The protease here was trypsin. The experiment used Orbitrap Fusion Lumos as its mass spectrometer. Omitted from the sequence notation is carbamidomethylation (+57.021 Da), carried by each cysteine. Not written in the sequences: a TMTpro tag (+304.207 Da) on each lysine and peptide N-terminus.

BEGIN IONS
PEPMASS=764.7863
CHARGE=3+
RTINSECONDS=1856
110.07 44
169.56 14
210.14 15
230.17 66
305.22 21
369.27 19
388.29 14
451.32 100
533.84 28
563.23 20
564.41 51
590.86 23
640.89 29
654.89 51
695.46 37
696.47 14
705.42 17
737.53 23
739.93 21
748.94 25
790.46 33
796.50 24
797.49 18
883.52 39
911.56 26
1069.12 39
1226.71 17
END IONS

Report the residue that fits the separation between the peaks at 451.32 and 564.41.
The distance between the peaks is 113.09, which fits the residue mass of leucine or isoleucine (L/I), 113.08.

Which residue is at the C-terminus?
Lysine (K).

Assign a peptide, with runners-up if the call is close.
KLTDNQTSTMIK
Confidence: 99%

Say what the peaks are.
305.22: whole tag | 369.27: b1(2+) | 451.32: y1 | 533.84: b4(2+) | 564.41: y2 | 590.86: b5(2+) | 654.89: b6(2+) | 695.46: y3 | 705.42: b7(2+) | 737.53: b1 | 739.93: b8-H2O(2+) | 748.94: b8(2+) | 790.46: b9-H2O(2+) | 796.50: y4 | 883.52: y5

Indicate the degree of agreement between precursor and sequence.
Using the theoretical m/z of 764.7853, one obtains an error of +1.3 ppm.

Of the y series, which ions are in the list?
y1, y2, y3, y4 and y5.

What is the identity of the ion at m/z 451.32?
m/z 451.32, ion y1, the last residue (K), charge 1+.